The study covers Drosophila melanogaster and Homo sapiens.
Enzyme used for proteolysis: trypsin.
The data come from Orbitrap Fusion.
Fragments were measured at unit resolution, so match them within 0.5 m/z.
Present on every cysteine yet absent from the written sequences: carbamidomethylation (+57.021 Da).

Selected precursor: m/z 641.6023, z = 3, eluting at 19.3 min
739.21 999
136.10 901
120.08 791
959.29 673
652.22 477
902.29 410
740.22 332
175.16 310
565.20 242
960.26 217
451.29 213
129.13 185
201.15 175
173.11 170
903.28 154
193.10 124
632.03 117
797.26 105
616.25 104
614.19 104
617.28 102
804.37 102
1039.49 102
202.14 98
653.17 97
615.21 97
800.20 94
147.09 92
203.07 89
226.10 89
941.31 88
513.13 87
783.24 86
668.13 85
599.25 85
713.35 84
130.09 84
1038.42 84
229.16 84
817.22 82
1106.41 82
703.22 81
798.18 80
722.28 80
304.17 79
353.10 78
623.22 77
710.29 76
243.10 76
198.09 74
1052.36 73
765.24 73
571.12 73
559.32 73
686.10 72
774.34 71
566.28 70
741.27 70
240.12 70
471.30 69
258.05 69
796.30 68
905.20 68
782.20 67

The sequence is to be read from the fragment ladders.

The precursor ion at m/z 641.6023 carries charge 3+, so its neutral mass is 1921.785 Da.

y ions, from the C-terminus, starting at water plus a proton (19.018):
y1 175.16: +156.14 = R
y2 304.17: +129.01 = E
y3 451.29: +147.12 = F
y4 565.20: +113.91 = N
y5 652.22: +87.02 = S
y6 739.21: +86.99 = S
y7 902.29: +163.08 = Y
y8 959.29: +57.00 = G
y9 1106.41: +147.12 = F
Delta (MH+ - last y): 816.38 = a gap that this step does not resolve

In the b series, reading runs from the N-terminus and begins at a proton (1.007):
b(n) 559.32: +558.31 = a gap that this step does not resolve
b(n) 616.25: +56.93 = G
b(n) 703.22: +86.97 = S
b(n) 817.22: +114.00 = N

That gives <gap 558.31>GSNFGYSSNFER; these steps do not settle the rest.

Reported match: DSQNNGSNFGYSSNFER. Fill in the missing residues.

558.31 = DSQNN (calculated 558.203)
Its calculated mass is 1921.783 Da, and the precursor gives 1921.785.

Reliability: very high
Peak annotations: y1+ 175.16, y2+ 304.17, y3+ 451.29, y3++ 226.10, y4+ 565.20, y5+ 652.22, y6+ 739.21, y7+ 902.29, y8+ 959.29, y9+ 1106.41, y14++ 797.26, b5+ 559.32, b6+ 616.25, b7+ 703.22, b8+ 817.22, y6-NH3+ 722.28, y8-H2O++ 471.30, b7-NH3+ 686.10, imm(F) 120.08, imm(Y) 136.10, y4+ 13C 566.28, y5+ 13C 653.17, y6+ 13C 740.22, y7+ 13C 903.28, y8+ 13C 960.26